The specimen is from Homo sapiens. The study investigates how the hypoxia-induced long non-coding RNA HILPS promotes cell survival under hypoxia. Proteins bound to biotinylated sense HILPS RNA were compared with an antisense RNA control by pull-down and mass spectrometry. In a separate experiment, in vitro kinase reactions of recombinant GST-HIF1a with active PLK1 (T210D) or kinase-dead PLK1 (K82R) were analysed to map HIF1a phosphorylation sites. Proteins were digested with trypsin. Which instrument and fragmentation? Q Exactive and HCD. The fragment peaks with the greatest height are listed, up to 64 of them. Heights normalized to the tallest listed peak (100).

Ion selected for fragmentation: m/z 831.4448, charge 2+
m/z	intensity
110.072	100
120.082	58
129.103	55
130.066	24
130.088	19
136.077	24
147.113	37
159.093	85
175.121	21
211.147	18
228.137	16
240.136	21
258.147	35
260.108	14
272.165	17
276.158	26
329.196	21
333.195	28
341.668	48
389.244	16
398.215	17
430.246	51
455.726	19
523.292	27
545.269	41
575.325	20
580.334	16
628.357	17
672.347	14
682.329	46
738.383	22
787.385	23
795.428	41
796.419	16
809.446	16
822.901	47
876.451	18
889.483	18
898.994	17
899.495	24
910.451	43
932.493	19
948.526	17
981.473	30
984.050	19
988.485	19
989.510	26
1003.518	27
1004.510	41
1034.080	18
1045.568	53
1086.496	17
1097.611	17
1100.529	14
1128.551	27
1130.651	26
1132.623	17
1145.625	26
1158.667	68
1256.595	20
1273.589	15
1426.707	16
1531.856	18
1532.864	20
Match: MQEKGVISDILDWK
Estimated confidence: 90%
Other possibilities: none close
Modified residues: none
Chemical formula: C74H120N18O23S
Monoisotopic mass: 1660.8494 Da
Mass error: +15.4 ppm
Matched intensity: 18%
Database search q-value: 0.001
Protein match: Acetyl-CoA carboxylase 1 (ACACA, Q13085)
Protein's organism: Homo sapiens
Stretches of unproven order: M1-Q2, E3-K4, G5-I7, S8-D9, I10-D12
Labelled peaks:
110.072	100	unknown
120.082	58	unknown
129.103	55	y1-H2O
130.066	24	unknown
130.088	19	y1-NH3
136.077	24	unknown
147.113	37	y1
159.093	85	imm(W)
175.121	21	unknown
211.147	18	unknown
228.137	16	unknown
240.136	21	unknown
258.147	35	unknown
260.108	14	b2
272.165	17	unknown
276.158	26	unknown
329.196	21	unknown
333.195	28	y2
341.668	48	unknown
389.244	16	unknown
398.215	17	unknown
430.246	51	unknown
455.726	19	unknown
523.292	27	unknown
545.269	41	unknown
575.325	20	unknown
580.334	16	unknown
628.357	17	y11-H2O^2
672.347	14	unknown
682.329	46	unknown
738.383	22	unknown
787.385	23	unknown
795.428	41	unknown
796.419	16	unknown
809.446	16	unknown
822.901	47	unknown
876.451	18	y7
889.483	18	unknown
898.994	17	unknown
899.495	24	unknown
910.451	43	unknown
932.493	19	unknown
948.526	17	unknown
981.473	30	unknown
984.050	19	unknown
988.485	19	b9
989.510	26	unknown
1003.518	27	unknown
1004.510	41	unknown
1034.080	18	unknown
1045.568	53	unknown
1086.496	17	unknown
1097.611	17	unknown
1100.529	14	unknown
1128.551	27	unknown
1130.651	26	unknown
1132.623	17	unknown
1145.625	26	y10
1158.667	68	unknown
1256.595	20	unknown
1273.589	15	unknown
1426.707	16	unknown
1531.856	18	unknown
1532.864	20	unknown